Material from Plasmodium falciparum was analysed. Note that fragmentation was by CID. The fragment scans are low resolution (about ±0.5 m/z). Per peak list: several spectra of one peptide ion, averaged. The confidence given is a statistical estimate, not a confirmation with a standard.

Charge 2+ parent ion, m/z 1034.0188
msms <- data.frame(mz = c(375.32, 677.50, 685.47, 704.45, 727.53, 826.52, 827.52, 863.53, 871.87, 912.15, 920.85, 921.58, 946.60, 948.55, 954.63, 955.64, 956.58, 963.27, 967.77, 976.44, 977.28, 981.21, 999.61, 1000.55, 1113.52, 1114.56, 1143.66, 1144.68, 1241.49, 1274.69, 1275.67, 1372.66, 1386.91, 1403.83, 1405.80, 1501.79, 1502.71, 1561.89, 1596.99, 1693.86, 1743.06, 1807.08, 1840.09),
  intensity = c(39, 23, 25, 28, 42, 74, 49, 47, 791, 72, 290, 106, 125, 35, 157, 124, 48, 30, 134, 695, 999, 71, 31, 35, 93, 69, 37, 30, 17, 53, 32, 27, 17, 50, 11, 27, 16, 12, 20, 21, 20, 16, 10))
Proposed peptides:
- NIPLKEMKS[+79.9663]NENTIISR (confidence 45%)
- NIPLKEMKSNENT[+79.9663]IISR (confidence 25%)
- NIPLKEMKSNENTIIS[+79.9663]R (confidence 25%)
Ion assignments, taking the likeliest candidate: y3 375.32 | b6-H2O 677.50 | y6-H2O 685.47 | b7 826.52 | b7 iso1 827.52 | y14++ or y15-H3PO4++ 871.87 | y15++ 920.85 | y8 946.60 | b8 954.63 | y16++ 977.28 | y9 1113.52 | y9 iso1 1114.56 | y10-H3PO4 1143.66 | y10-H3PO4 iso1 1144.68 | y11-H3PO4 1274.69 | y11-H3PO4 iso1 1275.67 | y11 1372.66 | y12-H3PO4 1403.83 | y12 1501.79 | y12 iso1 1502.71 | y14 1743.06